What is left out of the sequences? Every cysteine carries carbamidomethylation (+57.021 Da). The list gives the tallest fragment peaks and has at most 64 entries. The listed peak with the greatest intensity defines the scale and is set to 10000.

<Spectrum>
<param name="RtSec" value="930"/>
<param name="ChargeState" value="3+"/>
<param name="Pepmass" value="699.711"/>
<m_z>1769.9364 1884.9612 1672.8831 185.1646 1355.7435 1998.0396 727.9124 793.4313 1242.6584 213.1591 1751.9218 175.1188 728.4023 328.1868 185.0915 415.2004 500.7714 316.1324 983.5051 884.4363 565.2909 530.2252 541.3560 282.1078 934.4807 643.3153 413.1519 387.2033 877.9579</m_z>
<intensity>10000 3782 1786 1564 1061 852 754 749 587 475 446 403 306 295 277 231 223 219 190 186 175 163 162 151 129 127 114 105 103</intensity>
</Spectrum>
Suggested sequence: VLDPSMVILEVACEPIRR
Assignment confidence: very strong
Next best: nothing close
Molecular formula: C91H157N25O27S2; Intensity explained: 96%; Backbone bonds with an ion: 12 of 17; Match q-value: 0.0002; Neutral mass: 2096.111 Da
Annotated peaks: 1769.9364 is y15, 1884.9612 is y16, 1672.8831 is y14, 185.1646 is a2, 1355.7435 is y11, 1998.0396 is y17, 727.9124 is y12²⁺, 793.4313 is y13²⁺, 1242.6584 is y10, 213.1591 is b2, 1751.9218 is y15-H2O, 175.1188 is y1, 328.1868 is b3, 185.0915 is internal-PS, 415.2004 is internal-PSMV, 500.7714 is y8²⁺, 316.1324 is internal-PSM, 983.5051 is y8-NH3, 884.4363 is y7-NH3, 565.2909 is y9²⁺, 541.3560 is y4, 934.4807 is y16-NH3²⁺, 643.3153 is b6

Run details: Sample details: material: cells. The peptides result from digestion with trypsin. These spectra were measured on Orbitrap Fusion Lumos.